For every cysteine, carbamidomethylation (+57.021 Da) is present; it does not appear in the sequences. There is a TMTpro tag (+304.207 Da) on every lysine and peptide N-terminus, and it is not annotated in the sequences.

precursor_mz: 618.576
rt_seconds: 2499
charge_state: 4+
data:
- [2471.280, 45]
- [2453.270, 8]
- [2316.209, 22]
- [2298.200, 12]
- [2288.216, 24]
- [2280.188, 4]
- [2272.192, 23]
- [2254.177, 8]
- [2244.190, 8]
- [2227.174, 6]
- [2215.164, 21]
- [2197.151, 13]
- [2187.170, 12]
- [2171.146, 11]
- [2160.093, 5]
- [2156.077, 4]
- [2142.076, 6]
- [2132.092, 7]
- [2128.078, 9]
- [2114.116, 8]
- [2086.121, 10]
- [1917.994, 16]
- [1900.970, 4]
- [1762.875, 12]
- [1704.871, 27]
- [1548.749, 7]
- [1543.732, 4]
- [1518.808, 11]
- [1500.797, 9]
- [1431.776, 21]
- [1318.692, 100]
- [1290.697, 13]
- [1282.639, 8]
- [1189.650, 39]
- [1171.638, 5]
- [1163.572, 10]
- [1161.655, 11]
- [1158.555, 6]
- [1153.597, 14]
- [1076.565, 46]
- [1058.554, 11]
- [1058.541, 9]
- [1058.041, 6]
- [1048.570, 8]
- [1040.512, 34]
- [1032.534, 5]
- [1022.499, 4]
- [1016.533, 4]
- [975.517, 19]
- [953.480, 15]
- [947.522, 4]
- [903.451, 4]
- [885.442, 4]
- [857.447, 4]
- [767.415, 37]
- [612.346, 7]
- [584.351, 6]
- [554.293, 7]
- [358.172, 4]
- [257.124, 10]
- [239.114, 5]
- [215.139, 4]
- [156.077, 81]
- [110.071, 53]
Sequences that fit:
  RQEGAETLELSADGRPVTTH: 99%
PTMs: only the fixed ones
Calculated monoisotopic mass: 2470.2737 Da
Explained intensity: 81%
Bonds covered: 11 of 19
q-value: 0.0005
Observed mass: 2470.275 Da
Cleavage: one end was not made by the enzyme
Order not shown by the fragments: R1-E6, A12-D13, G14-R15, P16-V17
Assignments:
mz,ion
156.077,y1
257.124,y2
358.172,y3
554.293,y5
767.415,y7
953.480,y9
1040.512,y10
1153.597,y11
1282.639,y12
975.517,b6
1076.565,b7
1189.650,b8
1318.692,b9
1431.776,b10
1518.808,b11
1704.871,b13
1917.994,b15
2114.116,b17
2215.164,b18
2316.209,b19
239.114,y2-H2O
1022.499,y10-H2O
1058.554,b7-H2O
1171.638,b8-H2O
1500.797,b11-H2O
1900.970,b15-NH3
2197.151,b18-H2O
2298.200,b19-H2O
947.522,a6
1048.570,a7
1161.655,a8
1290.697,a9
2086.121,a17
2187.170,a18
2288.216,a19
2471.280,precursor
215.139,int(TL)
110.071,imm. H

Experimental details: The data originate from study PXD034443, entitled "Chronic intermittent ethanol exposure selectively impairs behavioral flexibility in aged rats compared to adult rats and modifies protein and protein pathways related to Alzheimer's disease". The sample was sourced from Rattus norvegicus. Sample conditions: material: hippocampus; time: young adult (8 weeks old at start); tmt mix: ethanol gavage and water gavage rats; fraction: 10. The proteins had been digested by trypsin. The instrument was Q Exactive HF.